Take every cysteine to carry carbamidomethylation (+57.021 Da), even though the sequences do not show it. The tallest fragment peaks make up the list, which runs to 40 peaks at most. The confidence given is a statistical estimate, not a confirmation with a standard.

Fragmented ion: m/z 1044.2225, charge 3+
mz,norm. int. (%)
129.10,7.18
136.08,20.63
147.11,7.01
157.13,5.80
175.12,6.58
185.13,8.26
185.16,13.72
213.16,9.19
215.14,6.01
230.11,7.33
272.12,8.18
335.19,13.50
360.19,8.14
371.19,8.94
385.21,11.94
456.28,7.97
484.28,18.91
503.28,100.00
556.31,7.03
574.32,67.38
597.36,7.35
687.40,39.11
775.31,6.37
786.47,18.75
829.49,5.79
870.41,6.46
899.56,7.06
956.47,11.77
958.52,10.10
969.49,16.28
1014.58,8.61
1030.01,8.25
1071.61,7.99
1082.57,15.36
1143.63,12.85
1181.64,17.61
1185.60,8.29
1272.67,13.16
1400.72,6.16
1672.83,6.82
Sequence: VVDGIIQDEIVYLTATQEEDLVIAPASTK
P(correct): 65%
Alternatives: VIDGVIQDEIVYLTATQEEDLVIAPASTK [25%]
More than one peptide fits the precursor and some of the fragments.
Observed mass: 3129.646 Da
Identified fragments under the best match:
147.11 y1+
335.19 y3+
503.28 y5+
574.32 y6+
687.40 y7+
786.47 y8+
899.56 y9+
1014.58 y10+
1143.63 y11+
1272.67 y12+
1400.72 y13+
371.19 b4+
484.28 b5+
597.36 b6+
969.49 b9+
1082.57 b10+
1181.64 b11+
129.10 y1-H2O+
556.31 y6-H2O+
456.28 a5+
157.13 int IA-CO
185.13 int IA
185.16 int IV-CO
213.16 int IV
215.14 int LT
230.11 int TQ
272.12 int VDG
385.21 int VDGI
136.08 immonium Y

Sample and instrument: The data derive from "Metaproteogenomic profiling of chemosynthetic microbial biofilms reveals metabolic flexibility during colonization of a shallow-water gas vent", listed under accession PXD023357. Sample conditions: organism: microbial mat metagenome (Epsilon- and Gammaproteobacteria); material: filamentous microbial biofilm; setting: shallow-water marine gas vent, about 3 m depth; extract: total protein, Laemmli buffer and urea, in-gel trypsin digest; method: label-free nanoLC-MS/MS, C18, Q Exactive HF, data-dependent acquisition. Enzymatic digestion was performed using trypsin.